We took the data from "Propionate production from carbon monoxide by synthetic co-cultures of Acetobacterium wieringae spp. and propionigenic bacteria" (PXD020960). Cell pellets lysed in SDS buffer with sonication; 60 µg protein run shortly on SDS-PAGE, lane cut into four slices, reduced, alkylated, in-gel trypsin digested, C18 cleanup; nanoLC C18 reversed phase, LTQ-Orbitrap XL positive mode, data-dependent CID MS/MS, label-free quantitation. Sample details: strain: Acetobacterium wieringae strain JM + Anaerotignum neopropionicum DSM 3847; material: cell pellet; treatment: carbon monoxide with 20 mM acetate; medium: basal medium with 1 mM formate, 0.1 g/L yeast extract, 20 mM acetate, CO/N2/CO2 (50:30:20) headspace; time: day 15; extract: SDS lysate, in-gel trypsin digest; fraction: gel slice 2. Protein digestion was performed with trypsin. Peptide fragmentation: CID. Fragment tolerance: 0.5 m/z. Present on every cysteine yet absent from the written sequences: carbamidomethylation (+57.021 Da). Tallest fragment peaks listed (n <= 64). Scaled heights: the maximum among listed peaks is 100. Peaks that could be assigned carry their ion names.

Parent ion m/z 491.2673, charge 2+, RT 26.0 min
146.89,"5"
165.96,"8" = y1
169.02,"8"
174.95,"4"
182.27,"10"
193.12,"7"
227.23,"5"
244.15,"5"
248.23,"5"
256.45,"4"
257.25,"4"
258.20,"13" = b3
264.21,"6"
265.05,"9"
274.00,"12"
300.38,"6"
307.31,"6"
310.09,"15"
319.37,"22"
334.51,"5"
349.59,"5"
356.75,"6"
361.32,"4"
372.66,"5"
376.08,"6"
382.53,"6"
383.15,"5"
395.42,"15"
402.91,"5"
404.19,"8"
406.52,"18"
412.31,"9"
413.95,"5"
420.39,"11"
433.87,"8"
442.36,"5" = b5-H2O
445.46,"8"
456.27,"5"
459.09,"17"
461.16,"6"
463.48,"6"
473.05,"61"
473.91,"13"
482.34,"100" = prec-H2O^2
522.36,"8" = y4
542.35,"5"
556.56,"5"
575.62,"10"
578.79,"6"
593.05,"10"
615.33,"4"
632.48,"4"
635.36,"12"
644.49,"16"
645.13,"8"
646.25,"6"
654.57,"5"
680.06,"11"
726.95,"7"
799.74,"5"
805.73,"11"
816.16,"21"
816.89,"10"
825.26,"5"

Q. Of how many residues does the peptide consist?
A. 9 residues long.

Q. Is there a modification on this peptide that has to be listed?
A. Modifications to report: none.

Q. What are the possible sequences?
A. VGTTTDKIF - 95%

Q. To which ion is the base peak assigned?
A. The identity of the m/z 482.34 peak is prec-H2O^2: the whole peptide after loss of water.

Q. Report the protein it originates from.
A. Tryptophan synthase alpha chain (trpA, A0A5D0WXX5, Acetobacterium wieringae), residues 77 to 85.

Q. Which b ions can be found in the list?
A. b3.

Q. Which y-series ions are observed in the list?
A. y1 and y4.